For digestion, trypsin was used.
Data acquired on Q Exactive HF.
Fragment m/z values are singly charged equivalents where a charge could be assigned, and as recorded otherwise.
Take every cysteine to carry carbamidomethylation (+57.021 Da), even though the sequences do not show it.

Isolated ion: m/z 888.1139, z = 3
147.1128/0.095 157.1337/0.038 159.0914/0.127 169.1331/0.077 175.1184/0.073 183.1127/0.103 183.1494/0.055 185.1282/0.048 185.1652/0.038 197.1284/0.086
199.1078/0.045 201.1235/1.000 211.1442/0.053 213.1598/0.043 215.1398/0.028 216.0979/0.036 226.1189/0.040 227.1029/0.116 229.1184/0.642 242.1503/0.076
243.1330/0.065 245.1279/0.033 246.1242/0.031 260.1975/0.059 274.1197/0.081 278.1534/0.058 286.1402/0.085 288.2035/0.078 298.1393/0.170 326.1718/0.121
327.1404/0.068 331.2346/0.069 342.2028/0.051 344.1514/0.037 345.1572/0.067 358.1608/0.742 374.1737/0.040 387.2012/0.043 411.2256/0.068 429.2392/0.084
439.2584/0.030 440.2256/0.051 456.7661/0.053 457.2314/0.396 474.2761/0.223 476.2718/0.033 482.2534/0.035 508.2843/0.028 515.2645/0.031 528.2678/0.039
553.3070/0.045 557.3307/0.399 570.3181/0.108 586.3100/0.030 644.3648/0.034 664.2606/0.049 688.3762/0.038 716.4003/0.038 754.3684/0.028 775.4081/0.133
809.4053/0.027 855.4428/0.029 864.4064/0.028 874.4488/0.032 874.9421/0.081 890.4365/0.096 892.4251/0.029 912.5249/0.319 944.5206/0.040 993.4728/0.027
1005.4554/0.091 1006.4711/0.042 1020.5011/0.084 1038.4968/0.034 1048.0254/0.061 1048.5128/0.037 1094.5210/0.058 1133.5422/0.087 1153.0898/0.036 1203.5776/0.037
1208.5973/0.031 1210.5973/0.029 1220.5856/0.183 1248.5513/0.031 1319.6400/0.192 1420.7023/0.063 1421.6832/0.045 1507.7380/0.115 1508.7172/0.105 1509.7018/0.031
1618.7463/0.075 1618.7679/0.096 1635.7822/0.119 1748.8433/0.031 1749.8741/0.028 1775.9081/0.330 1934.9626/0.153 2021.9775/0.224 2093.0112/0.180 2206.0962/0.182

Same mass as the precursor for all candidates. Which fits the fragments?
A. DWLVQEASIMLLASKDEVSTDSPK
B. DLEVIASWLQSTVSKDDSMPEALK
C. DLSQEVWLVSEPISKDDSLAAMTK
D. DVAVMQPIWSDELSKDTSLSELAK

Answer: B (DLEVIASWLQSTVSKDDSMPEALK).

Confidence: 0.99
Peak annotations:
147.11	y1
157.13	internal IA-CO
159.09	immonium W
185.13	internal IA
185.17	internal VI-CO
199.11	internal PE-CO
201.12	a2
213.16	internal VI
215.14	internal LE-CO
216.10	internal QS
227.10	internal PE
229.12	b2
242.15	internal LQ
243.13	internal LE
246.12	internal SW-CO
260.20	y2
274.12	internal SW
298.14	internal PEA
331.23	y3
342.20	internal LEV
345.16	internal ASW
358.16	b3
387.20	internal SWL
411.23	internal PEAL
457.23	b4
515.26	internal SWLQ
557.33	y5
570.32	b5
688.38	y6
754.37	y14++
775.41	y7
809.41	y15-H2O++
874.94	y16++
890.44	y8
1005.46	y9
1038.50	y19-NH3++
1133.54	y10
1153.09	y21++
1203.58	y11-NH3
1208.60	y22-H2O++
1220.59	y11
1319.64	y12
1420.70	y13
1507.74	y14
1618.77	y15-NH3
1635.78	y15
1748.84	y16
1934.96	y17
2021.98	y18
2093.01	y19
2206.10	y20